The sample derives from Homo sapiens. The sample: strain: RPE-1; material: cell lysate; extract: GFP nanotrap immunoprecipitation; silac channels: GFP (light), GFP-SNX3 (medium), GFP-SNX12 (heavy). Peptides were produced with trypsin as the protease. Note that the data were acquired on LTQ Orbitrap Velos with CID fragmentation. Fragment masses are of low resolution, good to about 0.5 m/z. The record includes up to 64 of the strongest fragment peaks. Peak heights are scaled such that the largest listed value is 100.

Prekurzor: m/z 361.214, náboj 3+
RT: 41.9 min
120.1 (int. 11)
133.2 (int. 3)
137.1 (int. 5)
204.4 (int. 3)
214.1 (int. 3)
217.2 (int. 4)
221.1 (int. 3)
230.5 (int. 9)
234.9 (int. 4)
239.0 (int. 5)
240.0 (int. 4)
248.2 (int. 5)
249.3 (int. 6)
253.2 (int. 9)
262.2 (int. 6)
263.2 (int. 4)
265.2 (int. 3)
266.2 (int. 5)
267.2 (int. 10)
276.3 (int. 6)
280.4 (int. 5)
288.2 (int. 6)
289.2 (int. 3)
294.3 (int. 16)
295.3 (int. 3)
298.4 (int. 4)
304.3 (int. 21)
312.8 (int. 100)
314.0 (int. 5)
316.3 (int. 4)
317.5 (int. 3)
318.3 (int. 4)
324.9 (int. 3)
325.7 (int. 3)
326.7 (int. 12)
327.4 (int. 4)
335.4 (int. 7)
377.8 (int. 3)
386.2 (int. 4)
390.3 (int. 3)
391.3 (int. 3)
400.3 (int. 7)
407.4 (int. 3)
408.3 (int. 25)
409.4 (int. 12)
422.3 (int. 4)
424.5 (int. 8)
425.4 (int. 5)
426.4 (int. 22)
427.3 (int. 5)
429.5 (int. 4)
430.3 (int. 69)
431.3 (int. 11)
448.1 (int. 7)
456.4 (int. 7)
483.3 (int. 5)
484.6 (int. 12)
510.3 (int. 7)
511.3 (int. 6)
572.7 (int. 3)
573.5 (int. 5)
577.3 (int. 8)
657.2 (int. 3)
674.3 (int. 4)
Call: LR[+10.0083]QPFFQK[+8.0142]
P(correct): 0.99
Alternatives: none close
PTMs: a heavy SILAC label on R2 and a heavy SILAC label on K8; Share of listed intensity explained: 28%; Cleavages seen: 4 of 7; Measured neutral mass: 1080.620 Da
Ions assigned: 430.3 is y3 | 577.3 is y4 | 484.6 is y7^2 | 408.3 is b3 | 253.2 is b4^2 | 326.7 is b5^2 | 120.1 is immonium F | 431.3 is y3+i